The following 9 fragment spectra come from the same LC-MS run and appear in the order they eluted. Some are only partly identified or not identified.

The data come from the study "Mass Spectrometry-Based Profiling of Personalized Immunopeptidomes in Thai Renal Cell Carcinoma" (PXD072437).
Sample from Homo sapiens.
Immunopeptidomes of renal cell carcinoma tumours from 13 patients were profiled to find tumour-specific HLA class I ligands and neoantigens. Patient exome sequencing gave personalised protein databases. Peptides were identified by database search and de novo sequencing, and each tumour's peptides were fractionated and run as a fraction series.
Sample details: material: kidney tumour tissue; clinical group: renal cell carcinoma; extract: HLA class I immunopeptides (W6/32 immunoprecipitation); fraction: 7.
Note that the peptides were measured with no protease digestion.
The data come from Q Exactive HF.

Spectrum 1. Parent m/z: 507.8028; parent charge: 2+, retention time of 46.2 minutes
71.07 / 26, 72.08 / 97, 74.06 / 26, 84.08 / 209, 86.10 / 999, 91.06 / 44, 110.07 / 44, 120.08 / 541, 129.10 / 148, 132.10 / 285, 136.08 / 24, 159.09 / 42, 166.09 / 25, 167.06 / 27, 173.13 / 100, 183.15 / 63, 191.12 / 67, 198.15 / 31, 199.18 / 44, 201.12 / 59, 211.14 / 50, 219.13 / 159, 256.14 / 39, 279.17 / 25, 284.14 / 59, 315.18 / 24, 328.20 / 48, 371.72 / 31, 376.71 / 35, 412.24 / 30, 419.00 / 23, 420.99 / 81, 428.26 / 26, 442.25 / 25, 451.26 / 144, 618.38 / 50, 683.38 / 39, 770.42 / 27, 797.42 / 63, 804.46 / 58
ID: LPWKSLASI
ID confidence: confident
Close rivals: none in contention
Peak assignments: 84.08 (K-NH3 immonium) | 86.10 (L/I immonium) | 132.10 (y1) | 159.09 (W immonium) | 183.15 (a2) | 201.12 (y2-H2O) | 211.14 (b2) | 219.13 (y2) | 256.14 (PW-CO internal) | 284.14 (PW internal) | 315.18 (WK internal) | 412.24 (PWK internal) | 442.25 (b8 2+) | 451.26 (y8 2+) | 618.38 (y6) | 683.38 (PWKSLA internal) | 804.46 (y7)

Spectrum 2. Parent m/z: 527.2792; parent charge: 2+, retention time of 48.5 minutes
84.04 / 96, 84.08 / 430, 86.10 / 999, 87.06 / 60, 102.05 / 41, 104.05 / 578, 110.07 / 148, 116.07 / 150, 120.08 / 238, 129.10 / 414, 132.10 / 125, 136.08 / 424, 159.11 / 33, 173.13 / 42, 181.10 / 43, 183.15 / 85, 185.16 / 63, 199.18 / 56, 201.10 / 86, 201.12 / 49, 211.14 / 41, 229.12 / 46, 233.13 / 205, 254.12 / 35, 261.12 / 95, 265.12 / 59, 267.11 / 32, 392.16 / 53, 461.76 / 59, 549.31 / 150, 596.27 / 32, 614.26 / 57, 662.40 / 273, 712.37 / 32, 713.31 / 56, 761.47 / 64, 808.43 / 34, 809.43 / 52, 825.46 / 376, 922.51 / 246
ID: MPYLNRFI
ID confidence: confident
Close rivals: none in contention
Peak assignments: 86.10 (L/I immonium) | 87.06 (N immonium) | 104.05 (M immonium) | 120.08 (F immonium) | 132.10 (y1) | 136.08 (Y immonium) | 201.10 (a2) | 233.13 (PY-CO internal) | 261.12 (PY internal) | 392.16 (b3) | 461.76 (y7 2+) | 549.31 (y4) | 662.40 (y5) | 808.43 (y6-NH3) | 825.46 (y6) | 922.51 (y7)

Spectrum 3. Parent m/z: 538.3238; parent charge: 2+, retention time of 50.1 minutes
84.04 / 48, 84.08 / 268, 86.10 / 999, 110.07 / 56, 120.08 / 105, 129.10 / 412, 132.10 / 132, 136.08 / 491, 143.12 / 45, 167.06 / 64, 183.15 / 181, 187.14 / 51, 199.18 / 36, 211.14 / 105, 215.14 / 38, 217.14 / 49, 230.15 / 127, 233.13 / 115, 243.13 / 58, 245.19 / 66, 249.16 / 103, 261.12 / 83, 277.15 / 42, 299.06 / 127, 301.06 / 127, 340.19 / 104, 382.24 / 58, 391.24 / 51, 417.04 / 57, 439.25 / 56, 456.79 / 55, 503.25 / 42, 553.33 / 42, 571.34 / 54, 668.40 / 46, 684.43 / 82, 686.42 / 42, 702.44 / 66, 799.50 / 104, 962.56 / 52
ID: YPLEVTKLI
ID confidence: confident
Close rivals: none in contention
Peak assignments: 84.04 (E-H2O immonium) | 84.08 (K-NH3 immonium) | 86.10 (L/I immonium) | 132.10 (y1) | 136.08 (Y immonium) | 183.15 (PL-CO internal) | 211.14 (PL internal) | 215.14 (LE-CO internal) | 230.15 (TK internal) | 233.13 (a2) | 243.13 (LE internal) | 245.19 (y2) | 261.12 (b2) | 340.19 (PLE internal) | 439.25 (PLEV internal) | 456.79 (y8 2+) | 503.25 (b4) | 684.43 (y6-H2O) | 702.44 (y6)

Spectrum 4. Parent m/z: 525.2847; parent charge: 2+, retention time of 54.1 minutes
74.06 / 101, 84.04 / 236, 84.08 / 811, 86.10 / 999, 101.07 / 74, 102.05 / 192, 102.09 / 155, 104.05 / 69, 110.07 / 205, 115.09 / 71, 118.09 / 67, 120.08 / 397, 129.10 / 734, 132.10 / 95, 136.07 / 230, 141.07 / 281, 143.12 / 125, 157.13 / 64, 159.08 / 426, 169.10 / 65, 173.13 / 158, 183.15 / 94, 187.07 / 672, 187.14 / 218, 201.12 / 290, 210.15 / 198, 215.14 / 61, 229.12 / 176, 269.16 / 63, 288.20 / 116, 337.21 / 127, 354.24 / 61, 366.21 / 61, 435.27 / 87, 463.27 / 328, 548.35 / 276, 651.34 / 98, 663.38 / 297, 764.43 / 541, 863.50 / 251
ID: GEVTDFLRL
ID confidence: confident
Close rivals: none in contention
Peak assignments: 74.06 (T immonium) | 84.04 (E-H2O immonium) | 86.10 (L/I immonium) | 102.05 (E immonium) | 120.08 (F immonium) | 132.10 (y1) | 159.08 (a2) | 173.13 (VT-CO internal) | 187.07 (b2) | 201.12 (VT internal) | 229.12 (EV internal) | 288.20 (y2) | 548.35 (y4) | 663.38 (y5) | 764.43 (y6) | 863.50 (y7)

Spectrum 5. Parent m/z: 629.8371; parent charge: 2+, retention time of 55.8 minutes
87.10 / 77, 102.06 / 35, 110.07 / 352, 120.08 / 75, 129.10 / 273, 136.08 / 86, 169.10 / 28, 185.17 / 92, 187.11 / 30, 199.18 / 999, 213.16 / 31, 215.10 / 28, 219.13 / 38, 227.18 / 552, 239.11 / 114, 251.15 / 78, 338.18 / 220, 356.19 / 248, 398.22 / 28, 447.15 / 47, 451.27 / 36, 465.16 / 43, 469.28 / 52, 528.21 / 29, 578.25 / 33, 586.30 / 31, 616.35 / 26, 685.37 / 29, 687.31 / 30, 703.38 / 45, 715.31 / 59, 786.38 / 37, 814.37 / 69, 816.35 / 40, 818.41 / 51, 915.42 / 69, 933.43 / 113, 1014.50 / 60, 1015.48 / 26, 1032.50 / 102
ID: LLVDDSFLHTV
ID confidence: confident
Close rivals: none in contention
Peak assignments: 110.07 (H immonium) | 120.08 (F immonium) | 185.17 (LV-CO internal) | 187.11 (VD-CO internal) | 199.18 (a2) | 213.16 (LV internal) | 215.10 (VD internal) | 219.13 (y2) | 227.18 (b2) | 239.11 (HT internal) | 251.15 (LH internal) | 338.18 (y3-H2O) | 356.19 (y3) | 398.22 (FLH internal) | 451.27 (y4-H2O) | 465.16 (DDSF internal) | 469.28 (y4) | 616.35 (y5) | 685.37 (y6-H2O) | 703.38 (y6) | 818.41 (y7) | 915.42 (y8-H2O) | 933.43 (y8) | 1014.50 (y9-H2O) | 1032.50 (y9)

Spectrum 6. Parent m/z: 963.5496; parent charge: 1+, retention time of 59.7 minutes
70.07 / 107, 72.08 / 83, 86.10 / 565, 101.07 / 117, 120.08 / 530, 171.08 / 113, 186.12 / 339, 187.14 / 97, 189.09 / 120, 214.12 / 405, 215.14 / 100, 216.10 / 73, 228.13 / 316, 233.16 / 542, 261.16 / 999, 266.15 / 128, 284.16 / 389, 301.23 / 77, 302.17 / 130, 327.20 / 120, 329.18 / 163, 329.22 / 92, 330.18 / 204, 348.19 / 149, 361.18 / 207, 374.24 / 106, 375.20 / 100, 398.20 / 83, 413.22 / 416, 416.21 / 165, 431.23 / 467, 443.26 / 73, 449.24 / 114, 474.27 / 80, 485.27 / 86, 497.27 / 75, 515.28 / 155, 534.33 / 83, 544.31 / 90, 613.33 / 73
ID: FLSTINVGL
ID confidence: probable
Close rivals: none in contention
Peak assignments: 72.08 (V immonium) | 86.10 (L/I immonium) | 120.08 (F immonium) | 171.08 (ST-H2O internal) | 186.12 (NV-CO internal) | 187.14 (TI-CO internal) | 189.09 (ST internal) | 214.12 (NV internal) | 215.14 (TI internal) | 228.13 (IN internal) | 233.16 (a2) | 261.16 (b2) | 284.16 (LST-H2O internal) | 302.17 (LST internal) | 327.20 (INV internal) | 329.18 (TIN internal) | 348.19 (b3) | 431.23 (b4-H2O) | 449.24 (b4) | 544.31 (b5-H2O)

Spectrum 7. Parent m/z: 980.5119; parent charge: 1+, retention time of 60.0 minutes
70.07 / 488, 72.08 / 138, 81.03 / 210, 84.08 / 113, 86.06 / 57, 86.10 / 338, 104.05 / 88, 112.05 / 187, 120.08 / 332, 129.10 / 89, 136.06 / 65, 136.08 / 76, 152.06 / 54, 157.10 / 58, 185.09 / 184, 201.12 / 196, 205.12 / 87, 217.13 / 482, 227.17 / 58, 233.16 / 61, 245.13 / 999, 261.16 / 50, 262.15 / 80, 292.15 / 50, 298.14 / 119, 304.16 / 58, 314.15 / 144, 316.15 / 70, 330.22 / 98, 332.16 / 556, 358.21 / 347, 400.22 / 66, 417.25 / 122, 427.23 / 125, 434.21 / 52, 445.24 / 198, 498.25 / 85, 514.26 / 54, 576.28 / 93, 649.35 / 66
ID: MLSPFISSV
ID confidence: confident
Close rivals: none in contention
Peak assignments: 70.07 (P immonium) | 72.08 (V immonium) | 86.10 (L/I immonium) | 104.05 (M immonium) | 120.08 (F immonium) | 157.10 (SP-CO internal) | 185.09 (SP internal) | 201.12 (LS internal) | 205.12 (y2) | 217.13 (a2) | 233.16 (FI-CO internal) | 245.13 (b2) | 261.16 (FI internal) | 292.15 (y3) | 304.16 (a3) | 332.16 (b3) | 358.21 (PFI internal) | 445.24 (LSPF internal) | 576.28 (b5) | 649.35 (y6)

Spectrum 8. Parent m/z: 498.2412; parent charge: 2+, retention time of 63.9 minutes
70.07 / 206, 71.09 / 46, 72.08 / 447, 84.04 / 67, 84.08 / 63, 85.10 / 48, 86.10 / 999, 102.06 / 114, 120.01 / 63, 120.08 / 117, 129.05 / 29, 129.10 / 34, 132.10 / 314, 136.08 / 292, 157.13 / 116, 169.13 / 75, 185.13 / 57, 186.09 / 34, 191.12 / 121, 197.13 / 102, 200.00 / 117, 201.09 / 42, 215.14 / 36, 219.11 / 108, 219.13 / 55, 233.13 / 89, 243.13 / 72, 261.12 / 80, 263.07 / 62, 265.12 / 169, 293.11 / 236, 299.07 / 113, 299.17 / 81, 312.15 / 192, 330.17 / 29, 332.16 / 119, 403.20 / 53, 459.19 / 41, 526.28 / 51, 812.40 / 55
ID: YEIPVDM[Oxidation]L
ID confidence: likely
Close rivals: none in contention
Peak assignments: 70.07 (P immonium) | 72.08 (V immonium) | 84.04 (E-H2O immonium) | 86.10 (L/I immonium) | 102.06 (E immonium) | 132.10 (y1) | 136.08 (Y immonium) | 169.13 (PV-CO internal) | 197.13 (PV internal) | 215.14 (y2-CH4SO) | 243.13 (EI internal) | 263.07 (DM[Oxidation] internal) | 265.12 (a2) | 293.11 (b2) | 312.15 (PVD internal) | 330.17 (y3-CH4SO) | 459.19 (PVDM[Oxidation] internal) | 526.28 (y5-CH4SO)

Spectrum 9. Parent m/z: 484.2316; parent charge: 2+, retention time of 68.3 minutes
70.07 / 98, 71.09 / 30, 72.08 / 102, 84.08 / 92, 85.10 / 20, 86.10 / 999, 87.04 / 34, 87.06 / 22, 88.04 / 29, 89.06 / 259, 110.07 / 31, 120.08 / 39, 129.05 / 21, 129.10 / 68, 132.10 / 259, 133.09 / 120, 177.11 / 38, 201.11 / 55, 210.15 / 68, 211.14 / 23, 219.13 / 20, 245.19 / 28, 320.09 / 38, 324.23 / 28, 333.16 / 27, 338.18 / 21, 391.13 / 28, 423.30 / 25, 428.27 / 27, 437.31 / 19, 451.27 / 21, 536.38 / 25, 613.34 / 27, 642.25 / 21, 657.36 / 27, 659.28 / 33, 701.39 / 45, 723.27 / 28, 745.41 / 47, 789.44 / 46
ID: DGM[Oxidation]AFNALI
ID confidence: probable
Close rivals: none in contention
Peak assignments: 86.10 (L/I immonium) | 87.06 (N immonium) | 88.04 (a1) | 120.08 (F immonium) | 132.10 (y1) | 245.19 (y2) | 320.09 (b3) | 333.16 (AFN internal) | 391.13 (b4) | 659.28 (b7-CH4SO) | 723.27 (b7)